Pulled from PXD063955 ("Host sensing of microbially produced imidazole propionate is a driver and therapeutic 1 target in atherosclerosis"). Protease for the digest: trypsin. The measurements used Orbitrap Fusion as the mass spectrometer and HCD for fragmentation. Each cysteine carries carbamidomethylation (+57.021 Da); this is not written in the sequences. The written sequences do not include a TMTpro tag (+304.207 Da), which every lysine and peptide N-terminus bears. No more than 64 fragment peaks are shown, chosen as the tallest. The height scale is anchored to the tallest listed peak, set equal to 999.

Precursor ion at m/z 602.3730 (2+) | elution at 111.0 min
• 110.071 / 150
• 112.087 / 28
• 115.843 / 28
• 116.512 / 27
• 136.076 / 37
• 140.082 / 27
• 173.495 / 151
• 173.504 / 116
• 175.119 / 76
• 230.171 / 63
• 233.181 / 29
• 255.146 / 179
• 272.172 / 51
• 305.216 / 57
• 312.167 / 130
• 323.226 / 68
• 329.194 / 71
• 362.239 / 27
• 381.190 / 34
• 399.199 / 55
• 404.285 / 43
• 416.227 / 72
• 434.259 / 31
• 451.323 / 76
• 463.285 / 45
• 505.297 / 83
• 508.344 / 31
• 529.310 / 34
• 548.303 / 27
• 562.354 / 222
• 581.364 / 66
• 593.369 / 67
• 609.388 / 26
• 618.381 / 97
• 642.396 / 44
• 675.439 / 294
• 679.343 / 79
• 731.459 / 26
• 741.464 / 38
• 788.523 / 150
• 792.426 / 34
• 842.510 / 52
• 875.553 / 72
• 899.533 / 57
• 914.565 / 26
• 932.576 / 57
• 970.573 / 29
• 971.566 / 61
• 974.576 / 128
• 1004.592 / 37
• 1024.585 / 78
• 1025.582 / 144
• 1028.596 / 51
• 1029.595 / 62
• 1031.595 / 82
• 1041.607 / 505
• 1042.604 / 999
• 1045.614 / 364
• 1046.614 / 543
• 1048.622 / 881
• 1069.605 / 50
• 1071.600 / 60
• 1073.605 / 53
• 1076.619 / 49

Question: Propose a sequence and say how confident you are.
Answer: {"GTVLLSGPR": "99%"}

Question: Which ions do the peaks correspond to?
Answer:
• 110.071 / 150 [?]
• 112.087 / 28 [immonium R-NH3]
• 115.843 / 28 [?]
• 116.512 / 27 [?]
• 136.076 / 37 [?]
• 140.082 / 27 [?]
• 173.495 / 151 [?]
• 173.504 / 116 [?]
• 175.119 / 76 [y1]
• 230.171 / 63 [?]
• 233.181 / 29 [?]
• 255.146 / 179 [y2-NH3]
• 272.172 / 51 [y2]
• 305.216 / 57 [cleaved tag]
• 312.167 / 130 [y3-NH3]
• 323.226 / 68 [?]
• 329.194 / 71 [y3]
• 362.239 / 27 [b1]
• 381.190 / 34 [?]
• 399.199 / 55 [y4-NH3]
• 404.285 / 43 [?]
• 416.227 / 72 [y4]
• 434.259 / 31 [?]
• 451.323 / 76 [?]
• 463.285 / 45 [b2]
• 505.297 / 83 [?]
• 508.344 / 31 [?]
• 529.310 / 34 [y5]
• 548.303 / 27 [?]
• 562.354 / 222 [b3]
• 581.364 / 66 [?]
• 593.369 / 67 [p-H2O++]
• 609.388 / 26 [?]
• 618.381 / 97 [?]
• 642.396 / 44 [y6]
• 675.439 / 294 [b4]
• 679.343 / 79 [?]
• 731.459 / 26 [?]
• 741.464 / 38 [y7]
• 788.523 / 150 [b5]
• 792.426 / 34 [?]
• 842.510 / 52 [y8]
• 875.553 / 72 [b6]
• 899.533 / 57 [?]
• 914.565 / 26 [b7-H2O]
• 932.576 / 57 [b7]
• 970.573 / 29 [?]
• 971.566 / 61 [?]
• 974.576 / 128 [?]
• 1004.592 / 37 [?]
• 1024.585 / 78 [?]
• 1025.582 / 144 [?]
• 1028.596 / 51 [?]
• 1029.595 / 62 [?]
• 1031.595 / 82 [?]
• 1041.607 / 505 [?]
• 1042.604 / 999 [?]
• 1045.614 / 364 [?]
• 1046.614 / 543 [?]
• 1048.622 / 881 [?]
• 1069.605 / 50 [?]
• 1071.600 / 60 [?]
• 1073.605 / 53 [?]
• 1076.619 / 49 [?]

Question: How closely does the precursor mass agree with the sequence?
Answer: The m/z should be 602.3727 in theory, so the error is +0.6 ppm.

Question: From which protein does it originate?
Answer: Large ribosomal subunit protein eL18 (Rpl18, P35980), residues 135 to 143.